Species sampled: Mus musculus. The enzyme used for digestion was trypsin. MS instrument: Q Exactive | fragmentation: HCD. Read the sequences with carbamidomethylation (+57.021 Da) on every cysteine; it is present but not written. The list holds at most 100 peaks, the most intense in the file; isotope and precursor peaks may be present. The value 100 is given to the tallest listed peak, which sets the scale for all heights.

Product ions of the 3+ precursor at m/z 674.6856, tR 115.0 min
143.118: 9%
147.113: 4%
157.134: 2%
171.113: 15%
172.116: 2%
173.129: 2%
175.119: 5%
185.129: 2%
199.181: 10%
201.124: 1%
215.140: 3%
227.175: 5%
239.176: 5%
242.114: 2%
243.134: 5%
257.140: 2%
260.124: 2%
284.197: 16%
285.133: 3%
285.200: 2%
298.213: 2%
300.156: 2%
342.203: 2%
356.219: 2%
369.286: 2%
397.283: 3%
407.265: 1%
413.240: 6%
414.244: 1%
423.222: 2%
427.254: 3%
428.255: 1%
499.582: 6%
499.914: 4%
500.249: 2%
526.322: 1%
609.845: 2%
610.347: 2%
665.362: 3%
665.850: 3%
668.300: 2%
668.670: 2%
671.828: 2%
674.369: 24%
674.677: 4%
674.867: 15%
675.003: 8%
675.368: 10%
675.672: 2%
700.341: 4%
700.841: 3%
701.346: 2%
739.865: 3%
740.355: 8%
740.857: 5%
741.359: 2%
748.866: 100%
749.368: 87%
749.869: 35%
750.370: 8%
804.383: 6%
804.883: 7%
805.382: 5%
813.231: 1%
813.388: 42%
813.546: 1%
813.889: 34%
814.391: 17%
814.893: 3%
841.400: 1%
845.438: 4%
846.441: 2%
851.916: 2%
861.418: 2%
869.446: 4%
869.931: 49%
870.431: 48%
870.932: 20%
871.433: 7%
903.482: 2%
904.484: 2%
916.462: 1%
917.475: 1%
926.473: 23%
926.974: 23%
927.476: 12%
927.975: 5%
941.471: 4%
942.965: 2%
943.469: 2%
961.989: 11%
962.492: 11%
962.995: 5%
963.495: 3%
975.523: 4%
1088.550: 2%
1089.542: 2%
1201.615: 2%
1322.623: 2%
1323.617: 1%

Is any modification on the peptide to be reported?
Negative.

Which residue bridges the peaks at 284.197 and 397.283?
That is a gap of 113.086, so it matches leucine or isoleucine (L/I) (residue mass 113.084).

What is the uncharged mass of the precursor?
2021.035 Da. Working: subtract the proton mass 1.00728 from the m/z, then multiply by 3.

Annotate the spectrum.
175.12 is y1 +R | 668.30 is y5 | 671.83 is y11²⁺ | 700.34 is y12²⁺ +G | 748.87 is y13²⁺ +P | 813.39 is y14²⁺ +E | 869.93 is y15²⁺ +I | 926.47 is y16²⁺ +I | 961.99 is y17²⁺ +A | 171.11 is b2 +VA | 284.20 is b3 +I | 397.28 is b4 +I | 526.32 is b5 +E | 739.87 is y13-H2O²⁺ | 740.36 is y13-NH3²⁺ | 804.38 is y14-H2O²⁺ | 861.42 is y15-NH3²⁺ | 917.48 is y16-H2O²⁺ | 143.12 is a2 | 369.29 is a4 | 157.13 is internal AI-CO | 185.13 is internal AI | 199.18 is internal II-CO | 215.14 is internal IE-CO | 227.18 is internal II | 243.13 is internal IE | 298.21 is internal AII | 356.22 is internal IIE | 427.25 is internal AIIE | 172.12 is b2 M+1 | 285.20 is b3 M+1 | 428.26 is internal AIIE M+1 | 700.84 is y12²⁺ M+1 | 701.35 is y12²⁺ M+2 | 740.86 is y13-NH3²⁺ M+1 | 741.36 is y13-NH3²⁺ M+2 | 749.37 is y13²⁺ M+1 | 749.87 is y13²⁺ M+2 | 750.37 is y13²⁺ M+3 | 804.88 is y14-H2O²⁺ M+1 | 805.38 is y14-H2O²⁺ M+2 | 813.89 is y14²⁺ M+1 | 814.39 is y14²⁺ M+2 | 814.89 is y14²⁺ M+3 | 870.43 is y15²⁺ M+1 | 870.93 is y15²⁺ M+2 | 871.43 is y15²⁺ M+3 | 926.97 is y16²⁺ M+1 | 927.48 is y16²⁺ M+2 | 927.98 is y16²⁺ M+3 | 962.49 is y17²⁺ M+1 | 963.00 is y17²⁺ M+2 | 963.50 is y17²⁺ M+3

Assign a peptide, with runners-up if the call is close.
VAIIEPGGFRTNVSNYER
Match confidence: 99%
Other candidates: none

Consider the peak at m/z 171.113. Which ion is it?
m/z 171.113 is assigned as b2, that is, the first 2 residues (VA), charge 1+.